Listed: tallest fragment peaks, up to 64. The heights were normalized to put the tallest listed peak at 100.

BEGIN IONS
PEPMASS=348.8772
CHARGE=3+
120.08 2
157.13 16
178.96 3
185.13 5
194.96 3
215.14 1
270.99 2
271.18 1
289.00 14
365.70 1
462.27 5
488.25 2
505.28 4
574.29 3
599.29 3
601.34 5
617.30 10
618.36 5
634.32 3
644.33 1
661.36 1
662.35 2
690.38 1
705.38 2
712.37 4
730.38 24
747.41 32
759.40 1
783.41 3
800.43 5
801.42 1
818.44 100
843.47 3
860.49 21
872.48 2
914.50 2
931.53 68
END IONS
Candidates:
* IAIERSSRL	0.75
* LIAIERSSR	0.20
More than one sequence is compatible with the scan.
Observed mass: 1043.610 Da
Assigned peaks, taking the likeliest candidate: 462.27 y4; 618.36 y5; 747.41 y6; 860.49 y7; 931.53 y8; 185.13 b2; 271.18 y2-NH3; 601.34 y5-NH3; 730.38 y6-NH3; 365.70 y6-NH3++; 843.47 y7-NH3; 914.50 y8-NH3; 157.13 a2

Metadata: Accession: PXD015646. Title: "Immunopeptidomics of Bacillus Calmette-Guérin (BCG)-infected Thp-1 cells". Digestion protocol: none (no protease). The measurements were made on Orbitrap Fusion Lumos.